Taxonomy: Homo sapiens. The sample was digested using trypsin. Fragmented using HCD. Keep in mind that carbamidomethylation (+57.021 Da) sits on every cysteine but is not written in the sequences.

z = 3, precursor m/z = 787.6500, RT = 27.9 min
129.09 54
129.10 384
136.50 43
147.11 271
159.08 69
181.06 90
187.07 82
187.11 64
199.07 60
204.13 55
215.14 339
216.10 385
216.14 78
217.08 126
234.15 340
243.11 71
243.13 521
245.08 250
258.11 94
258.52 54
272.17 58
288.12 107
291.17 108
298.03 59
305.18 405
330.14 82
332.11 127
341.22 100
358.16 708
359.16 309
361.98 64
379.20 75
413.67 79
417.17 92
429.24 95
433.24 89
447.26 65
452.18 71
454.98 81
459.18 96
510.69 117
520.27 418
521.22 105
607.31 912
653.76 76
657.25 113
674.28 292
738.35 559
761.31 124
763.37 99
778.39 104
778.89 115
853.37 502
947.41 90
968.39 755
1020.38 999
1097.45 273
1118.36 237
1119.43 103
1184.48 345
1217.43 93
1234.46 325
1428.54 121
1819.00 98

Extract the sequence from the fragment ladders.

The precursor m/z of 787.6500 at charge 3+ translates to a neutral mass of 2359.928 Da.

The y-ion series, read from the C-terminus, with a start of 19.018 (water plus a proton):
y1 147.11: +128.09 = K
y2 234.15: +87.04 = S
y3 305.18: +71.03 = A
y4 433.24: +128.06 = Q
y5 520.27: +87.03 = S
y6 607.31: +87.04 = S
y7 738.35: +131.04 = M
y8 853.37: +115.02 = D
y9 968.39: +115.02 = D
y10 1097.45: +129.06 = E
y11 1184.48: +87.03 = S
y13 1428.54: +244.06 = a gap that could be D + E
Difference between MH+ and the last y ion: 932.40 = a gap, left open

b ions: N-terminus first, starting mass one proton (1.007):
b2 216.10: +215.09 = a gap that could be N + T, or Q + S
b3 330.14: +114.04 = N
b4 417.17: +87.03 = S
b6 674.28: +257.11 = a gap that could be A + W, or E + Q
b7 761.31: +87.03 = S

b 761.31 plus y 1428.54 differs from the neutral mass plus two protons by 172.09 = a gap that could be A + T

That gives {215.09}NS{257.11}S{172.09}{244.06}SEDDMSSQASK; these steps do not settle the rest.

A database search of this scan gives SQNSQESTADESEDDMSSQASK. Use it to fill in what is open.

Gap 215.09 -> SQ (215.091)
Gap 257.11 -> QE (257.101)
Gap 172.09 -> TA (172.085)
Gap 244.06 -> DE (244.070)
Its calculated mass is 2359.919 Da, and the precursor gives 2359.928.

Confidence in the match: confident
Fragment assignments:
147.11	y1
234.15	y2
305.18	y3
433.24	y4
520.27	y5
607.31	y6
738.35	y7
853.37	y8
968.39	y9
1097.45	y10
1184.48	y11
1428.54	y13
216.10	b2
330.14	b3
417.17	b4
674.28	b6
761.31	b7
129.10	y1-H2O
216.14	y2-H2O
199.07	b2-NH3
657.25	b6-NH3
159.08	int(AS)
187.07	int(AD)
217.08	int(ES)
245.08	int(DE)
258.11	int(QE)
288.12	int(TAD)
332.11	int(DES)
459.18	int(NSQE)